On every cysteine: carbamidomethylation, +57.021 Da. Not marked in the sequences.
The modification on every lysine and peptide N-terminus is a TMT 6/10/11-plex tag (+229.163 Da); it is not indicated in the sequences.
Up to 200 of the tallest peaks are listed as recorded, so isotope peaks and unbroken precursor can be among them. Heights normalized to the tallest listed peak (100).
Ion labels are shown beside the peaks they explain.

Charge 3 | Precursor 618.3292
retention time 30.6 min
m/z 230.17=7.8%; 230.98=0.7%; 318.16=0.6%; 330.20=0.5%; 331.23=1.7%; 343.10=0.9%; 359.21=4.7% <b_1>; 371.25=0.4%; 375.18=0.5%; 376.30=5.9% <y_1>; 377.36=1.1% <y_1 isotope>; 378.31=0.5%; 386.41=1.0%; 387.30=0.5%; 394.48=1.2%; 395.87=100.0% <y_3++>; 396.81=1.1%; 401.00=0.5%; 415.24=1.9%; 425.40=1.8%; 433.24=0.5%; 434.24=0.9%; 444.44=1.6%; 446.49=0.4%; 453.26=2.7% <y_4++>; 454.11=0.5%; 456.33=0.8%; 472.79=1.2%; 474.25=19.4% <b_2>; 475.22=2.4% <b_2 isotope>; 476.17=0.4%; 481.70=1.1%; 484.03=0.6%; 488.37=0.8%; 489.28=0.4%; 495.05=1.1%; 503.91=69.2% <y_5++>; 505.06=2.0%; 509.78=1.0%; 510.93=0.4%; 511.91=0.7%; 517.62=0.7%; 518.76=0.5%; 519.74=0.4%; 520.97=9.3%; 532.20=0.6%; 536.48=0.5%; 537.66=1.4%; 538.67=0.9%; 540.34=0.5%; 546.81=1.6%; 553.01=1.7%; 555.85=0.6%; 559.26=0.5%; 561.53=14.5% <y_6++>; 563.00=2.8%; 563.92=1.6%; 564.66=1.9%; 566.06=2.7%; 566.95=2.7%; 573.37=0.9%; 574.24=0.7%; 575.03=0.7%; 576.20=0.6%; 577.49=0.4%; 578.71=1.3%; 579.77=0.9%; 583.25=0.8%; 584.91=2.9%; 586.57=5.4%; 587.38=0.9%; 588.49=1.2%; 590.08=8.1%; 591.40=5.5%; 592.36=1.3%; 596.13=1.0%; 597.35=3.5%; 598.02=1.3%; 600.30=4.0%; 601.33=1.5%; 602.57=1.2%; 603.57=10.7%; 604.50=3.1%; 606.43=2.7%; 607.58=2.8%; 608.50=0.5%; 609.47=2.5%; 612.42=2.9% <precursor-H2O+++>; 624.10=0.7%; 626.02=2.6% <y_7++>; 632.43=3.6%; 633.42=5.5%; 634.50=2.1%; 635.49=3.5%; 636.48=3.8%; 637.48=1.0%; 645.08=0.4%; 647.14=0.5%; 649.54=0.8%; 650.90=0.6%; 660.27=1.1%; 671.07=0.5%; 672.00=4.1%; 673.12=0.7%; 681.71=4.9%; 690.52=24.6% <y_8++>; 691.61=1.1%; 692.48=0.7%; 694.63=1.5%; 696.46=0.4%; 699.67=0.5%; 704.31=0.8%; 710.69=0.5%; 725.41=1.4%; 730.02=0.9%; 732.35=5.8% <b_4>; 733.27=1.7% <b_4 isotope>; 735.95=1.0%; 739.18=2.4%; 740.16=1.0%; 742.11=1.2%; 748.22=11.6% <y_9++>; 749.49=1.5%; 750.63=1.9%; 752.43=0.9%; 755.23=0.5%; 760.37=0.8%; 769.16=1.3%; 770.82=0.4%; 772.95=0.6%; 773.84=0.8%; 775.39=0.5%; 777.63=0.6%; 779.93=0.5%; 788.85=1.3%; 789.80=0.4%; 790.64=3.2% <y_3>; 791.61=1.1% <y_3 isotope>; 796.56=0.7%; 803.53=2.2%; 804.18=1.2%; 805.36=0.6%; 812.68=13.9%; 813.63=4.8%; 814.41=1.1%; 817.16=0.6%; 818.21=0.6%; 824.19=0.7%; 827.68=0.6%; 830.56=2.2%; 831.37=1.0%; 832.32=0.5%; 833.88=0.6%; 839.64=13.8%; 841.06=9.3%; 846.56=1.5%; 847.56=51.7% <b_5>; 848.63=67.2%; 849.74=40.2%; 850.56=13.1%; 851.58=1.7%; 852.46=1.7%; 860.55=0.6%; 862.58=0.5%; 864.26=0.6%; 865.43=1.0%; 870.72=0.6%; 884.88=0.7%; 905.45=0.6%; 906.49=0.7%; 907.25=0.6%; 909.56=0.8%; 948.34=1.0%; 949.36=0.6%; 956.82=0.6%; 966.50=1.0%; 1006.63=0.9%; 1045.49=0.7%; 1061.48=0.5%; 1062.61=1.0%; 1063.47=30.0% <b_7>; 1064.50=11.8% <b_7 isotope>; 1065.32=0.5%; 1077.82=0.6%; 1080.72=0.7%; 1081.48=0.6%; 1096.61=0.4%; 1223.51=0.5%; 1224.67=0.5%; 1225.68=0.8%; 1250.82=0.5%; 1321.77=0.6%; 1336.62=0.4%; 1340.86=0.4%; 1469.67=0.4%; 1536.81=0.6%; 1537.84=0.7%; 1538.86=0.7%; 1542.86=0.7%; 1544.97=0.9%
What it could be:
  EDEEDTDGKK 99%
Mods: only the fixed ones; Calculated monoisotopic mass: 1851.9670 Da; Precursor mass error: -0.7 ppm; Share of listed intensity explained: 48%; Backbone bonds with an ion: 8 of 9

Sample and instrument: The sample comes from Mus musculus. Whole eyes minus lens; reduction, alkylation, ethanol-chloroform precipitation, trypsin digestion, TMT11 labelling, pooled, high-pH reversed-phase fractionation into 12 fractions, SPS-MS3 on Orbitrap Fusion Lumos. The digesting enzyme was trypsin. Acquisition: CID on Orbitrap Fusion Lumos. Fragment tolerance: 0.5 m/z.